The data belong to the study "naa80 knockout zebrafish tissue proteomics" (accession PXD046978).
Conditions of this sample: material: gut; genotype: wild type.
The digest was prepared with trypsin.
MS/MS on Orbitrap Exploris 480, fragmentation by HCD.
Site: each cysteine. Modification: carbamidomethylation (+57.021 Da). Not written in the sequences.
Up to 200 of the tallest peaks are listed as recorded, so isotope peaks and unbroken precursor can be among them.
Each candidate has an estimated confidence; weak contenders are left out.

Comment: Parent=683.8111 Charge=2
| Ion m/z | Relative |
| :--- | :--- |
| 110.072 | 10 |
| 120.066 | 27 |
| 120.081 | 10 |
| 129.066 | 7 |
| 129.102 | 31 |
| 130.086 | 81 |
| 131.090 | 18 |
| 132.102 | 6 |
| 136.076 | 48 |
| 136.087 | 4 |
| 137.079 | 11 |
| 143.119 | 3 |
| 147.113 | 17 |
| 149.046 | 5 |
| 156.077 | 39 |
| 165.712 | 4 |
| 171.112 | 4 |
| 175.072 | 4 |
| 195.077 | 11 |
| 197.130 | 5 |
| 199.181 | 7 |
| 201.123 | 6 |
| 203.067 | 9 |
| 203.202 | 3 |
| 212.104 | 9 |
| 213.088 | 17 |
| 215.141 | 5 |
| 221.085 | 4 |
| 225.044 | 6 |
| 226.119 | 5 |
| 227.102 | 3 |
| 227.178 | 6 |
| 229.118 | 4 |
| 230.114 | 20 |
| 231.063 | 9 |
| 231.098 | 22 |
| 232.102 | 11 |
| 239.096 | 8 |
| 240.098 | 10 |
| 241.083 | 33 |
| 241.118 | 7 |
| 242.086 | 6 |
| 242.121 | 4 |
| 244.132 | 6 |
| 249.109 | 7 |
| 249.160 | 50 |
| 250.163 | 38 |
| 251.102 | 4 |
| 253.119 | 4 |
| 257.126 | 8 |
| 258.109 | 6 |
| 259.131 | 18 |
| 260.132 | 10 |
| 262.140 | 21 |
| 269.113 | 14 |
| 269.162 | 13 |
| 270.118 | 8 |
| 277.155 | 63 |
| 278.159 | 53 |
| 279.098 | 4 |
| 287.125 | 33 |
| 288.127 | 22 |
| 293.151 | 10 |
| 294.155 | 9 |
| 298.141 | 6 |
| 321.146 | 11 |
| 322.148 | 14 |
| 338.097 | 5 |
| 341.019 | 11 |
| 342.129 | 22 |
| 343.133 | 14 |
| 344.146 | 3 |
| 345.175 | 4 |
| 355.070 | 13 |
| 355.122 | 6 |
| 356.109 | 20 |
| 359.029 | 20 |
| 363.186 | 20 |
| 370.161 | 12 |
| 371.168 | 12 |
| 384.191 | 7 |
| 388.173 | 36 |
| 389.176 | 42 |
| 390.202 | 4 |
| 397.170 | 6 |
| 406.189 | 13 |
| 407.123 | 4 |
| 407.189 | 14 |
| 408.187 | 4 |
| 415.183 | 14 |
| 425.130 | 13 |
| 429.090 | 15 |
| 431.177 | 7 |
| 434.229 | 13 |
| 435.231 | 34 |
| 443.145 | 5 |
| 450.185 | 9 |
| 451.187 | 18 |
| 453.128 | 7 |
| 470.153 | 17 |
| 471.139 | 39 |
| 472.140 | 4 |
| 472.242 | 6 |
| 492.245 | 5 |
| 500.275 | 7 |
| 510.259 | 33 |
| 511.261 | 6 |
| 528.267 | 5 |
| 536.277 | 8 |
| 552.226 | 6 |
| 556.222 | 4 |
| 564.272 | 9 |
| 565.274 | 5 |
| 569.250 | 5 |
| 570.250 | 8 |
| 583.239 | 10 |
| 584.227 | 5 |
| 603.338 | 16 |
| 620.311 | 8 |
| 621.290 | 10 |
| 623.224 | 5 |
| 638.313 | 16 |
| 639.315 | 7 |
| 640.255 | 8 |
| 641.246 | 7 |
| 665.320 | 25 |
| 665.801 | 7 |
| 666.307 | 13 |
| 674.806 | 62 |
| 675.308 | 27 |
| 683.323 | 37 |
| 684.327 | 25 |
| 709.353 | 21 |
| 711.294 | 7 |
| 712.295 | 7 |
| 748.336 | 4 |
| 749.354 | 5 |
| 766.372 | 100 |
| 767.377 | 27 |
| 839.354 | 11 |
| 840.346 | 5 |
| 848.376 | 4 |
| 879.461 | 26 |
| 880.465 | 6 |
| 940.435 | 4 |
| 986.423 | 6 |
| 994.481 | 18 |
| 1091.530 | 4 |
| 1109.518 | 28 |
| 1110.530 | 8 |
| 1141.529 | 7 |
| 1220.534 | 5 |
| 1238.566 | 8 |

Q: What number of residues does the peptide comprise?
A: 12 residues long.

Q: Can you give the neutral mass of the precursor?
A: Taking the proton mass 1.00728 off the m/z and then multiplying by 2 gives 1365.608 Da.

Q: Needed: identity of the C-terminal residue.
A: Lysine, written K.

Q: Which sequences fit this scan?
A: QEDDLGAQFTDK
Confidence in the match: near certain

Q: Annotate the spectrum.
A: 120.081 [Imm-F] | 129.066 [int(GA)] | 129.102 [y1-H2O] | 130.086 [y1-NH3] | 131.090 [y1-NH3 isotope] | 143.119 [int(LG-CO)] | 147.113 [y1] | 171.112 [int(LG)] | 201.123 [int(DL-CO)] | 203.067 [int(DD-CO)] | 229.118 [int(DL)] | 230.114 [a2] | 231.063 [int(DD)] | 240.098 [b2-H2O] | 241.083 [b2-NH3] | 242.086 [b2-NH3 isotope] | 244.132 [y2-H2O] | 257.126 [int(GAQ)] | 258.109 [b2] | 262.140 [y2] | 344.146 [int(DDL)] | 345.175 [y3-H2O] | 355.122 [b3-H2O] | 356.109 [b3-NH3] | 363.186 [y3] | 470.153 [b4-H2O] | 471.139 [b4-NH3] | 472.140 [b4-NH3 isotope] | 492.245 [y4-H2O] | 510.259 [y4] | 511.261 [y4 isotope] | 583.239 [b5-H2O] | 584.227 [b5-NH3] | 620.311 [y5-H2O] | 621.290 [y5-NH3] | 638.313 [y5] | 639.315 [y5 isotope] | 640.255 [b6-H2O] | 641.246 [b6-NH3] | 674.806 [precursor-H2O++] | 675.308 [precursor-H2O++ isotope] | 709.353 [y6] | 711.294 [b7-H2O] | 749.354 [y7-NH3] | 766.372 [y7] | 767.377 [y7 isotope] | 839.354 [b8-H2O] | 840.346 [b8-NH3] | 879.461 [y8] | 880.465 [y8 isotope] | 986.423 [b9-H2O] | 994.481 [y9] | 1109.518 [y10] | 1110.530 [y10 isotope] | 1220.534 [y11-H2O] | 1238.566 [y11]

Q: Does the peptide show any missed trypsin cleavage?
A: Missed cleavages: none.